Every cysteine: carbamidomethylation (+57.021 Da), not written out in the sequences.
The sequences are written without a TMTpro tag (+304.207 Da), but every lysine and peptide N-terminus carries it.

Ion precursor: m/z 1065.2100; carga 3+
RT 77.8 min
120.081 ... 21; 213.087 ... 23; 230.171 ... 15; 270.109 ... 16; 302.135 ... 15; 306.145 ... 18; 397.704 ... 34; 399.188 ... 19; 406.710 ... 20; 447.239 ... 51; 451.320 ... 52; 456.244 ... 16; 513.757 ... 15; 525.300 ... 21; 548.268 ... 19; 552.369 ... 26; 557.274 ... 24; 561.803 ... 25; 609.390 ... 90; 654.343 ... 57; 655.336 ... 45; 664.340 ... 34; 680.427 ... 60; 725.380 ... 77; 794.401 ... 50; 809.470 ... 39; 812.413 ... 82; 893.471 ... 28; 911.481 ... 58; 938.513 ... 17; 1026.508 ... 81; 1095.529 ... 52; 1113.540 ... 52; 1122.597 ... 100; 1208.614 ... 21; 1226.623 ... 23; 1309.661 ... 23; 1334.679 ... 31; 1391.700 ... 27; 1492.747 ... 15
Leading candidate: GYEASVDSLTFGAVTGPDPSEEAGTK (99%)
Modified residues: only the fixed ones | Theoretical neutral mass: 3192.5960 Da | Precursor error: +3.8 ppm | Intensity explained: 80% | Protein match: Protein-glutamine gamma-glutamyltransferase 2 (Tgm2, P21981) | Position in protein: 49-74 | Species: Mus musculus | Measured neutral mass: 3192.608 Da | Stretches of unproven order: G1-Y2, T10-V14, P17-D18, P19-S20
Marked peaks: y8 at 1122.597, y3 at 609.390, b5 at 812.413, b7 at 1026.508, b4 at 725.380, y4 at 680.427, b6 at 911.481, b3 at 654.343, y1 at 451.320, b8 at 1113.540, b8-18 at 1095.529, b5-18 at 794.401, y5 at 809.470, y10 at 1334.679, b6-18 at 893.471, y11 at 1391.700, y2 at 552.369, y8(2+) at 561.803, b9 at 1226.623, b10-18 at 1309.661, internal PD at 213.087, b9-18 at 1208.614, imm. F at 120.081, b2 at 525.300, internal TFG at 306.145, y6 at 938.513, internal GPD at 270.109, y12 at 1492.747, internal SVD at 302.135

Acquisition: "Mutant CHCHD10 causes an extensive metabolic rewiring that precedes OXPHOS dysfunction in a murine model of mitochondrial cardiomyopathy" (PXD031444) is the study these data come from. Species of origin: Mus musculus. Sample details: material: heart. The proteins underwent trypsin digestion. Mass spectrometer Orbitrap Fusion Lumos, fragmentation HCD.